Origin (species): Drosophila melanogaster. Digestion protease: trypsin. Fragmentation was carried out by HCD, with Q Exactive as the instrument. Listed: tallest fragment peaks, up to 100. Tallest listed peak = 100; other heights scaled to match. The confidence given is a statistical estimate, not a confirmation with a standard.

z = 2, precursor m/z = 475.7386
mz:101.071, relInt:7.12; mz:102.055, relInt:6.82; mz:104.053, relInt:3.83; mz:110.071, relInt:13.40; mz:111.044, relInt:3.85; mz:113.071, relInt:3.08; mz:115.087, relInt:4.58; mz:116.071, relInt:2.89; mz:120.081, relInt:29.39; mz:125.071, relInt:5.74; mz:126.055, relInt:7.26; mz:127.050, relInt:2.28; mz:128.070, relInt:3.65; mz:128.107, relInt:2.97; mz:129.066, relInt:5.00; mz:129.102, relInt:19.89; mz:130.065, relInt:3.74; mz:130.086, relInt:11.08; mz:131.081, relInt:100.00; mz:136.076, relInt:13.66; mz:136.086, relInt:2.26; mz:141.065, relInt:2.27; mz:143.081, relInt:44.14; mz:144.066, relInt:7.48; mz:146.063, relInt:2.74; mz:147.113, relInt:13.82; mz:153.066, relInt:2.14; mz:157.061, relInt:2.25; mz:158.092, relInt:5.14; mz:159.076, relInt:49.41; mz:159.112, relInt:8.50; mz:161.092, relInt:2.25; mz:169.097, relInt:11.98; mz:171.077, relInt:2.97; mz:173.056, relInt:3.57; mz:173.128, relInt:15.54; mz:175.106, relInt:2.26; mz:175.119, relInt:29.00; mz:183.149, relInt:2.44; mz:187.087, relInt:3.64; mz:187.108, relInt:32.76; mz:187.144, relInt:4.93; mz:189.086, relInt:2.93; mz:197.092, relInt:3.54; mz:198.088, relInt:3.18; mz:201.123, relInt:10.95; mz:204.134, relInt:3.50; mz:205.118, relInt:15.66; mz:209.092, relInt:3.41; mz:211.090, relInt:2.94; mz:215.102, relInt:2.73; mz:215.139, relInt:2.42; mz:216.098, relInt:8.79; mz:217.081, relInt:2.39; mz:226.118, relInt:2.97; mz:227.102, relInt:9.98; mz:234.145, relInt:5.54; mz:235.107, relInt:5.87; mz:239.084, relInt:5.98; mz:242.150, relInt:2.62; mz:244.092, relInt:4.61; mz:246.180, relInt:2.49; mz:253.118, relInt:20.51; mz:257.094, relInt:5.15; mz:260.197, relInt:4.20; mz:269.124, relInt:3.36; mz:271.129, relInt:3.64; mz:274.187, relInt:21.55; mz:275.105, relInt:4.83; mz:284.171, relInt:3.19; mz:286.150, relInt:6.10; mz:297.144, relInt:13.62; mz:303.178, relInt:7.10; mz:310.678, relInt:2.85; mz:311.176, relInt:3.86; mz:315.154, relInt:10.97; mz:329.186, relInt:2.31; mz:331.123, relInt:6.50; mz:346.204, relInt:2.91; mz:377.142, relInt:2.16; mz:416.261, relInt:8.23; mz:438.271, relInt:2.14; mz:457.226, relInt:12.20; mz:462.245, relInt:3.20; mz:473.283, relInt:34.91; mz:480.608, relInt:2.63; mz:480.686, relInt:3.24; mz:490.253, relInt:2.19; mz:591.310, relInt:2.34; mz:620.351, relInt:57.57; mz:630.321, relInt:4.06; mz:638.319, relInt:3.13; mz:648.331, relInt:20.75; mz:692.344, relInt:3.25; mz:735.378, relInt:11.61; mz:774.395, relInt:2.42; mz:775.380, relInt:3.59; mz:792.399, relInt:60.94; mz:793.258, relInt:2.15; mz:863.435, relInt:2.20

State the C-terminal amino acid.
Residue: arginine (R).

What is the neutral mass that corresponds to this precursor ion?
The expression (m/z − 1.00728) × 2 evaluates to 949.463 Da.

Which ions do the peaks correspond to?
175.119 = y1 | 303.178 = y2 | 416.261 = y3 | 473.283 = y4 | 620.351 = y5 | 310.678 = y5++ | 735.378 = y6 | 792.399 = y7 | 863.435 = y8 | 159.076 = b2 | 216.098 = b3 | 331.123 = b4 | 158.092 = y1-NH3 | 286.150 = y2-NH3 | 774.395 = y7-H2O | 775.380 = y7-NH3 | 141.065 = b2-H2O | 198.088 = b3-H2O | 131.081 = a2 | 129.066 = internal AG | 173.056 = internal GD | 242.150 = internal LQ | 244.092 = internal AGD | 101.071 = immonium Q | 120.081 = immonium F

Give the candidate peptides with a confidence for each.
SAGDFGLQR
Reliability: 0.99

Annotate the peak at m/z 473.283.
It is y4 at m/z 473.283: the last 4 residues (GLQR), charge 1+.